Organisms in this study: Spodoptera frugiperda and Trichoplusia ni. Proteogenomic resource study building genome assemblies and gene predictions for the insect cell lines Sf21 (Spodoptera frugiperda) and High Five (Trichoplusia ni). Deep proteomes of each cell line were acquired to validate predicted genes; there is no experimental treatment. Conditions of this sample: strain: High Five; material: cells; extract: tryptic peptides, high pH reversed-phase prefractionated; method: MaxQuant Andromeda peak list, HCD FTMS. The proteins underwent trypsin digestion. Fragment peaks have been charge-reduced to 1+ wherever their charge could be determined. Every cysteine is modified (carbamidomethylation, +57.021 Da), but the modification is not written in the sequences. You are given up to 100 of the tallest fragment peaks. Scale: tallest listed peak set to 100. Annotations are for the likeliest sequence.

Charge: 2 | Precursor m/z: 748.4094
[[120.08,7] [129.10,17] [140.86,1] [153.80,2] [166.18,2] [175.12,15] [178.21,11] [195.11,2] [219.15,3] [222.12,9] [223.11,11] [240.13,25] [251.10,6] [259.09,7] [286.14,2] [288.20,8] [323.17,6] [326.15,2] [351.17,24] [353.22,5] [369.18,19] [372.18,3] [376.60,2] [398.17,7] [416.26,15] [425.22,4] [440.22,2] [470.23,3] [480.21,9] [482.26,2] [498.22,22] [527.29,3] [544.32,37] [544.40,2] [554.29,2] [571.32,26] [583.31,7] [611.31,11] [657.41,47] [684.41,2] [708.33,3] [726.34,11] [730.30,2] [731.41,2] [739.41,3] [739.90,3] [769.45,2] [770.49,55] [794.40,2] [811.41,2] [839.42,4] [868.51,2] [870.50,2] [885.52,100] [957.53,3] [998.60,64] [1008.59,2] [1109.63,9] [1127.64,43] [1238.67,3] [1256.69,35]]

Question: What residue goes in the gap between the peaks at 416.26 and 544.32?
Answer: The gap amounts to 128.06; the matching residue is glutamine (Q) at residue mass 128.06.

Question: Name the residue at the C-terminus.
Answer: R, that is, arginine.

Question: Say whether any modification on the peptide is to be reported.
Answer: Yes, report cyclisation to pyroglutamate on the N-terminus.

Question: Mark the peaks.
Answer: 175.12 y1, 288.20 y2, 416.26 y3, 544.32 y4, 657.41 y5, 770.49 y6, 885.52 y7, 998.60 y8, 1127.64 y9, 1256.69 y10, 240.13 b2, 369.18 b3, 498.22 b4, 611.31 b5, 726.34 b6, 839.42 b7, 527.29 y4-NH3, 1109.63 y9-H2O, 1238.67 y10-H2O, 222.12 b2-H2O, 223.11 b2-NH3, 351.17 b3-H2O, 480.21 b4-H2O, 708.33 b6-H2O, 470.23 a4, 583.31 a5, 739.41 prec-H2O^2, 739.90 prec-NH3^2, 259.09 int. EE, 372.18 int. EEL

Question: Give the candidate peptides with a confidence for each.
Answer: [Gln->pyro-Glu]-QKEELDLLQQLR
Match probability: 99%

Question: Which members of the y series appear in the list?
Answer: y1, y2, y3, y4, y5, y6, y7, y8, y9 and y10.